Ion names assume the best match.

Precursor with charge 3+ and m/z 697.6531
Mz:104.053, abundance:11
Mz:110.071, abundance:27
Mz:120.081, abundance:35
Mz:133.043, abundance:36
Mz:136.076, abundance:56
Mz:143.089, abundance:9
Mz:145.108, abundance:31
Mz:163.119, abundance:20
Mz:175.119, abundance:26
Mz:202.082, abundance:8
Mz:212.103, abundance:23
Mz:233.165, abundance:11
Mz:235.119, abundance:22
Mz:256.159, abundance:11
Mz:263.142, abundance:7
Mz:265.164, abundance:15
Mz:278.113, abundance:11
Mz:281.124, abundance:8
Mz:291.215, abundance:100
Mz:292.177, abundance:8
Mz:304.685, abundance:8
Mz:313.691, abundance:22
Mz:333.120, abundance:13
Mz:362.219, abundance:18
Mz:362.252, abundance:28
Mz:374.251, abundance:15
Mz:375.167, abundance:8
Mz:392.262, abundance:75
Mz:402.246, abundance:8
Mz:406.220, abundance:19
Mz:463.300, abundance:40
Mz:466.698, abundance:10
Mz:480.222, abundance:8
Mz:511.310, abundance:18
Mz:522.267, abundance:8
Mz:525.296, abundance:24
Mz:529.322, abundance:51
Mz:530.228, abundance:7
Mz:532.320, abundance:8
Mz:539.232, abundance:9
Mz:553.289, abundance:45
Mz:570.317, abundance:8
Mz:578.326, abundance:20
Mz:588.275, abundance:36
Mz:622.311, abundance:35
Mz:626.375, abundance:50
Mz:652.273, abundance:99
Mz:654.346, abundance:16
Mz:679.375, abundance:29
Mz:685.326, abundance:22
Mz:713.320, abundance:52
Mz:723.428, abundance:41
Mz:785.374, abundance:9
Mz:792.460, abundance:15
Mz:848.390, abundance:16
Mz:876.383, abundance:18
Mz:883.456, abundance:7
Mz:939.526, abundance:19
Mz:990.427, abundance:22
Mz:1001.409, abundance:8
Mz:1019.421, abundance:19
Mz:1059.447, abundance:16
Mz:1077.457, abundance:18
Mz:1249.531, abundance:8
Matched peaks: 291.215 = y1 +K[iTRAQ4plex] | 392.262 = y2 +T | 529.322 = y3 +H | 265.164 = y3^2 | 626.375 = y4 +P | 313.691 = y4^2 | 723.428 = y5 +P | 362.219 = y5^2 | 883.456 = y6 +C[Carbamidomethyl] | 292.177 = b1 +[iTRAQ4plex]-F | 406.220 = b3 +GG | 553.289 = b4 +F | 713.320 = b5 +C[Carbamidomethyl] | 876.383 = b6 +Y | 990.427 = b7 +N | 1077.457 = b8 +S | 374.251 = y2-H2O | 511.310 = y3-H2O | 256.159 = y3-H2O^2 | 304.685 = y4-H2O^2 | 1059.447 = b8-H2O | 525.296 = a4 | 685.326 = a5 | 848.390 = a6 | 202.082 = internal NS | 235.119 = internal PH | 278.113 = internal YN | 333.120 = internal NSM | 104.053 = M immonium | 110.071 = H immonium | 120.081 = F immonium | 133.043 = C(cam) immonium | 136.076 = Y immonium | 145.108 = tag ion
First choice: [iTRAQ4plex]-FGGFC[Carbamidomethyl]YNSMC[Carbamidomethyl]PPHTK[iTRAQ4plex]
Probability: 99%
PTMs: an iTRAQ 4-plex tag on the N-terminus, carbamidomethylation on C5, carbamidomethylation on C10 and an iTRAQ 4-plex tag on K15
Elemental formula: C87[13C]6H135N23[15N]2O24S3
Monoisotopic mass: 2089.9416 Da
Error: -2.0 ppm
Explained intensity: 63%
Bond coverage: 13 of 14
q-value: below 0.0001
Measured neutral mass: 2089.937 Da

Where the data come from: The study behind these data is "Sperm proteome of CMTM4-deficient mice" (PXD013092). Material from Mus musculus was analysed. Sample conditions: material: sperm; itraq mix: Cmtm4 knockout and wild type. For digestion, trypsin was used. Acquired on Q Exactive.